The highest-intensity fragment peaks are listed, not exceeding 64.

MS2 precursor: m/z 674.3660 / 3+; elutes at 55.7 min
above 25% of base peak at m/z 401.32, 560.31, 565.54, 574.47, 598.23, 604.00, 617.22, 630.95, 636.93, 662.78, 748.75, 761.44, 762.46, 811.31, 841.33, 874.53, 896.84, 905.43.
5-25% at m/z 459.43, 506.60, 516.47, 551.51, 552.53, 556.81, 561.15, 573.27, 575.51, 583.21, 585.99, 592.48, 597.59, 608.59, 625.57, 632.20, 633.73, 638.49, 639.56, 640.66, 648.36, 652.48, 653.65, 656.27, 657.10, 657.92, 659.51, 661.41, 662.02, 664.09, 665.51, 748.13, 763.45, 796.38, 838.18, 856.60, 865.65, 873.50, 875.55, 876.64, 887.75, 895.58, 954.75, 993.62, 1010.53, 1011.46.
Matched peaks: 401.32 y3 +LLR; 516.47 y4 +D; 573.27 y5 +G; 761.44 y7 +ST; 874.53 y8 +L; 506.60 y9^2 +H; 556.81 y10^2 +T; 638.49 y11^2 +Y; 748.75 y13^2 +YG; 841.33 y14^2 +K(cam); 905.43 y15^2 +Q; 604.00 y15^3; 954.75 y16^2 +V; 636.93 y16^3; 1010.53 b8; 574.47 b9^2 +H; 630.95 b10^2 +L; 811.31 b14^2; 856.60 y8-18; 565.54 b9-18^2; 665.51 b11-18^2; 762.46 y7 iso1; 875.55 y8 iso1
Candidates, best first:
  IVQK(cam)YGYTHLSTGDLLR (likely)
  (cam)-IVQKYGYTHLSTGDLLR (unlikely)
Observed mass: 2020.076 Da

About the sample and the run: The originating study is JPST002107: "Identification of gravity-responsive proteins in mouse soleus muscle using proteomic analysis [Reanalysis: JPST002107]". Sample species: Mus musculus. The enzyme used for digestion was trypsin. Instrument and fragmentation method: LTQ Orbitrap Elite, CID. MS2 resolution: low (0.5 m/z tolerance).